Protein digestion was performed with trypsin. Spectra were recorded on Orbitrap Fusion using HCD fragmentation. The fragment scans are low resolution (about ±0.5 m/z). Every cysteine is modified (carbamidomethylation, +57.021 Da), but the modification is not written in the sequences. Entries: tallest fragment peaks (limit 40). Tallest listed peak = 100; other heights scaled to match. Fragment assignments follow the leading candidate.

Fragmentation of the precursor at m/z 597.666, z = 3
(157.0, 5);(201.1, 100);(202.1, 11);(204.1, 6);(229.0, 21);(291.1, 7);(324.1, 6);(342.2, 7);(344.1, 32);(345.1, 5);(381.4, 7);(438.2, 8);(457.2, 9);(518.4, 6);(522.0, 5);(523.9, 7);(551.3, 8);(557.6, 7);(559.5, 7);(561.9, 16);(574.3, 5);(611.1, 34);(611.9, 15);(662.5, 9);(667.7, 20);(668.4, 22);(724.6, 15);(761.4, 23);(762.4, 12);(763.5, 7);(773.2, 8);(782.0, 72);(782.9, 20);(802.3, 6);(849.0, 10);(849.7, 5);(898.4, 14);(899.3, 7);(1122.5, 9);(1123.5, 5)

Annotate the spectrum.
a2 201.1
y2 204.1
b2 229.0
y3 291.1
b3 344.1
y7++ 381.4
y4 438.2
b4 457.2
y9++ 518.4
y5 551.3
y15+++ 559.5
y10++ 561.9
y11++ 611.1
y12++ 667.7
y13++ 724.6
y7 761.4
y7 13C 762.4
y14++ 782.0
y8 898.4
y8 13C 899.3
y10 1122.5
y10 13C 1123.5

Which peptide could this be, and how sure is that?
DIDLIVSHHPIIFSGK (almost certain, 99%)